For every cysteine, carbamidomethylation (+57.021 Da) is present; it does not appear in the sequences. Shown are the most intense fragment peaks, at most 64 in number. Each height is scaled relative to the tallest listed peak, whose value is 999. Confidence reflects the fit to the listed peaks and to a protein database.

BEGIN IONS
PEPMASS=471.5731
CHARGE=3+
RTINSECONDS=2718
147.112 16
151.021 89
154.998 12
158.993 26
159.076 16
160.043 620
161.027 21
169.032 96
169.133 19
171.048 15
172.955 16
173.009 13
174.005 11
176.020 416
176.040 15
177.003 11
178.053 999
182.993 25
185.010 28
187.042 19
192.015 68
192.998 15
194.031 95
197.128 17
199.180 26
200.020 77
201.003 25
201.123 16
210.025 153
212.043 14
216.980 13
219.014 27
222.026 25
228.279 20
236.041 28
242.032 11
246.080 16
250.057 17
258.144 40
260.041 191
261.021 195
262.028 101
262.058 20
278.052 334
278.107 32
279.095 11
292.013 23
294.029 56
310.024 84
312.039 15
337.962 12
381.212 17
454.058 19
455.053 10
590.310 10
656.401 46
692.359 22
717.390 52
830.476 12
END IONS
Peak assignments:
- 147.112: y1+ +K
- 590.310: y6+
- 159.076: b2+ +TG
Candidate peptides:
  TGDIGEIHADGSIK - 60%
Observed mass: 1411.697 Da

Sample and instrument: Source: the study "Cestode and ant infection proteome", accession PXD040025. Taxonomy: Temnothorax nylanderi. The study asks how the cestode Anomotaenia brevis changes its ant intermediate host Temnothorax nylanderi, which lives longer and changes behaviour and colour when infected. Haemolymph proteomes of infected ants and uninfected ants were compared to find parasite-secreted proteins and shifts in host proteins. Enzyme: trypsin. Acquisition: HCD on Q Exactive HF.